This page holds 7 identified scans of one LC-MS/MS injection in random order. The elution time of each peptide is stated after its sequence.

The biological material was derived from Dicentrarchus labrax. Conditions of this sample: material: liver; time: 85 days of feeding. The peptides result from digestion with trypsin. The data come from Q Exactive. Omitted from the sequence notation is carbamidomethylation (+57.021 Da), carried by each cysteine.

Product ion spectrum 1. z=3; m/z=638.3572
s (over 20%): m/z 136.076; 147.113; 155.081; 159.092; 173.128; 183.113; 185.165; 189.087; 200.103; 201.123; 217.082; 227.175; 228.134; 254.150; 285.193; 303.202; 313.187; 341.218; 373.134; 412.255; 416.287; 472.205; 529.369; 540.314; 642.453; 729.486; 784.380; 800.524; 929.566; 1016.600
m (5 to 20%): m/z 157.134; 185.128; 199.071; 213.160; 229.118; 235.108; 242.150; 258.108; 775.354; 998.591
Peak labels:
147.113	y_1 +K
303.202	y_3 +GV
416.287	y_4 +I
529.369	y_5 +I
642.453	y_6 +L
729.486	y_7 +S
800.524	y_8 +A
929.566	y_9 +E
1016.600	y_10 +S
200.103	b_3 +AGA
313.187	b_4 +I
412.255	b_5 +V
540.314	b_6 +Q
784.380	b_8 +ED
285.193	y_3-H2O
998.591	y_10-H2O
157.134	internal-AI-CO
173.128	internal-IS-CO
183.113	internal-IS-H2O
185.128	internal-AI
185.165	internal-IV-CO
189.087	internal-SE-CO
199.071	internal-SE-H2O
201.123	internal-IS
213.160	internal-IV
217.082	internal-SE
227.175	internal-LI
228.134	internal-VQ
229.118	internal-DI
242.150	internal-GAI
258.108	internal-QE
341.218	internal-IVQ
373.134	internal-QED
472.205	internal-VQED
Peptide matches: {"AGAIVQEDISEASLIIGVK": "confident, 99%"}
Eluted at 132.2 min

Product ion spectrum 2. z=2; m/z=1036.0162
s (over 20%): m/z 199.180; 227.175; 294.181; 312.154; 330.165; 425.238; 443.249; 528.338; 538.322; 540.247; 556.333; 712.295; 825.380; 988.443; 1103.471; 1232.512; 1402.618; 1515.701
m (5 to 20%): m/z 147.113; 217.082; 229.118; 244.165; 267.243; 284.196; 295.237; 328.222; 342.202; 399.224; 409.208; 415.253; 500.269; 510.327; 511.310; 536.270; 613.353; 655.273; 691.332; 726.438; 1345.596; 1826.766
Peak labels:
147.113	y_1 +K
294.181	y_2 +F
409.208	y_3 +D
540.247	y_4 +M
655.273	y_5 +D
712.295	y_6 +G
825.380	y_7 +L
988.443	y_8 +Y
1103.471	y_9 +D
1232.512	y_10 +E
1345.596	y_11 +I
1402.618	y_12 +G
1515.701	y_13 +L
227.175	b_2 +LL
328.222	b_3 +T
443.249	b_4 +D
556.333	b_5 +I
726.438	b_7 +LG
425.238	b_4-H2O
538.322	b_5-H2O
199.180	a_2
415.253	a_4
528.338	a_5
217.082	internal-TD
229.118	internal-DI
284.196	internal-ILG
312.154	internal-LTD-H2O
330.165	internal-LTD
342.202	internal-DIL
399.224	internal-DILG
Peptide matches: {"LLTDILGIEDYLGDMDFK": "confident, 99%"}
Eluted at 150.1 min

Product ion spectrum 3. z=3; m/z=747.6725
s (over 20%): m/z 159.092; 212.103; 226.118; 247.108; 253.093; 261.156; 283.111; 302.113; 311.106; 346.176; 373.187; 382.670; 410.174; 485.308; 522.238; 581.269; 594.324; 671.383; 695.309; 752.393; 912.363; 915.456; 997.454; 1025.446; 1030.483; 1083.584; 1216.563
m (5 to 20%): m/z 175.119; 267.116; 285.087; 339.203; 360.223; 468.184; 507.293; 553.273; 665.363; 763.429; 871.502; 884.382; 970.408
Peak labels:
261.156	y_2 +NK
360.223	y_3 +V
507.293	y_4 +F
594.324	y_5 +S
665.363	y_6 +A
752.393	y_7 +S
915.456	y_8 +Y
1030.483	y_9 +D
1216.563	y_10 +W
253.093	b_2 +DH
468.184	b_5 +SAG
581.269	b_6 +L
695.309	b_7 +N
912.363	b_9 +CG
1025.446	b_10 +I
553.273	a_6
997.454	a_10
302.113	internal-WD
159.092	imm. W
Peptide matches: {"DHSAGLNCGIWDYSASFVNK": "confident, 99%"}
Apparently also in the isolation window: M[+15.9949]YVPDSIWPQIK, charge 2, m/z 746.88; its peaks: b_2 311.106, b_3 410.174, y_4 485.308, y_5 671.383, y_7 871.502, y_9 1083.584
Eluted at 111.6 min

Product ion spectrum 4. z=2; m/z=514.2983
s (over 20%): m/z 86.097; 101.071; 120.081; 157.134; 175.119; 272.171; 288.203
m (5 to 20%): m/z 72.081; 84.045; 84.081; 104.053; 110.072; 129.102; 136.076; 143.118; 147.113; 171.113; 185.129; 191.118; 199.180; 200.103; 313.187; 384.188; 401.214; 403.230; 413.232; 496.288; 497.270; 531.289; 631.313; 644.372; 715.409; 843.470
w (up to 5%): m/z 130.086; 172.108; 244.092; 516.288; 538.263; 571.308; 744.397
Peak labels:
175.119	y_1 +R
288.203	y_2 +L
403.230	y_3 +D
531.289	y_4 +Q
644.372	y_5 +L
715.409	y_6 +A
843.470	y_7 +Q
185.129	b_2 +LA
313.187	b_3 +Q
413.232	y_7-H2O^2+
157.134	a_2
172.108	internal-AQ-CO
200.103	internal-AQ
244.092	internal-QD
84.045	imm. Q-NH3
86.097	imm. L/I
101.071	imm. Q
Peptide matches: {"LAQALQDLR": "confident, 99%"}
Eluted at 53.9 min

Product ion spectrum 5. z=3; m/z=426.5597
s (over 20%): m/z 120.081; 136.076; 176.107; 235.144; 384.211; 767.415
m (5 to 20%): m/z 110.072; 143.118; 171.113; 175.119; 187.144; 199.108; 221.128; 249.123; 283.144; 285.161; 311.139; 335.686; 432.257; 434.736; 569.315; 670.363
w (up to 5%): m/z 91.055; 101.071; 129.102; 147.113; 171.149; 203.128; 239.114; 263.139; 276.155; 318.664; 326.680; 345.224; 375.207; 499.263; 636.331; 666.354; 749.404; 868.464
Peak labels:
175.119	y_1 +R
345.224	y_3 +GL
432.257	y_4 +S
569.315	y_5 +H
285.161	y_5^2+
670.363	y_6 +T
335.686	y_6^2+
767.415	y_7 +P
384.211	y_7^2+
868.464	y_8 +T
434.736	y_8^2+
263.139	b_2 +VY
276.155	y_5-H2O^2+
326.680	y_6-H2O^2+
749.404	y_7-H2O
375.207	y_7-H2O^2+
499.263	y_9-H2O^2+
235.144	a_2
143.118	internal-GL-CO
171.113	internal-GL
199.108	internal-TP
221.128	internal-FT-CO
239.114	internal-TH
249.123	internal-FT
283.144	internal-YF-CO
311.139	internal-YF
110.072	imm. H
120.081	imm. F
136.076	imm. Y
Peptide matches: {"VYFTPTHSGLR": "confident, 99%"}
Eluted at 39.3 min

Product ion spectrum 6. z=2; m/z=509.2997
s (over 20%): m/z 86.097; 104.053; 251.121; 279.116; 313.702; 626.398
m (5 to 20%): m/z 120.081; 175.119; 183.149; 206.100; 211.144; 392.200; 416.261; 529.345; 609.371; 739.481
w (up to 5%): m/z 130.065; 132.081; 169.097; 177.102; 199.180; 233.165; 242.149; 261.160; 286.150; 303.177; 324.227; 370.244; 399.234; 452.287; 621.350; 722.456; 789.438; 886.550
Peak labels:
175.119	y_1 +R
303.177	y_2 +Q
416.261	y_3 +L
529.345	y_4 +L
626.398	y_5 +P
313.702	y_5^2+
739.481	y_6 +L
370.244	y_6^2+
886.550	y_7 +F
279.116	b_2 +MF
392.200	b_3 +L
286.150	y_2-NH3
399.234	y_3-NH3
609.371	y_5-NH3
722.456	y_6-NH3
251.121	a_2
183.149	internal-LP-CO
211.144	internal-LP
233.165	internal-FL-CO
242.149	internal-LQ
261.160	internal-FL
324.227	internal-LPL
452.287	internal-PLLQ
86.097	imm. L/I
104.053	imm. M
120.081	imm. F
Peptide matches: {"MFLPLLQR": "confident, 99%"}
Eluted at 115.4 min

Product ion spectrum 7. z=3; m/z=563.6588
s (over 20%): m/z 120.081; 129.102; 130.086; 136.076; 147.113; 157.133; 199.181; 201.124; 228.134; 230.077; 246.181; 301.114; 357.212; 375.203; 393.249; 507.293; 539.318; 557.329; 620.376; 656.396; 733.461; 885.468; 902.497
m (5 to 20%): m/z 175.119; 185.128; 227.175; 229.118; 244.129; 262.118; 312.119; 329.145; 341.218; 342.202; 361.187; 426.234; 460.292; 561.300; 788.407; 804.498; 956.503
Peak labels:
147.113	y_1 +K
246.181	y_2 +V
393.249	y_3 +F
507.293	y_4 +N
620.376	y_5 +L
733.461	y_6 +L
804.498	y_7 +A
244.129	b_2 +KD
357.212	b_3 +L
557.329	b_5 +SL
656.396	b_6 +V
885.468	b_8 +ND
956.503	b_9 +A
129.102	y_1-H2O
130.086	y_1-NH3
902.497	y_8-NH3
426.234	b_4-H2O
539.318	b_5-H2O
157.133	internal-AL-CO
185.128	internal-AL
199.181	internal-LL-CO
201.124	internal-LS
227.175	internal-LL
228.134	internal-LN
229.118	internal-DL
230.077	internal-ND
262.118	internal-NF
301.114	internal-NDA
329.145	internal-VND
341.218	internal-LLN
361.187	internal-NFV
375.203	internal-LNF
120.081	imm. F
Peptide matches: {"KDLSLVNDALLNFVK": "confident, 99%"}
Eluted at 125.6 min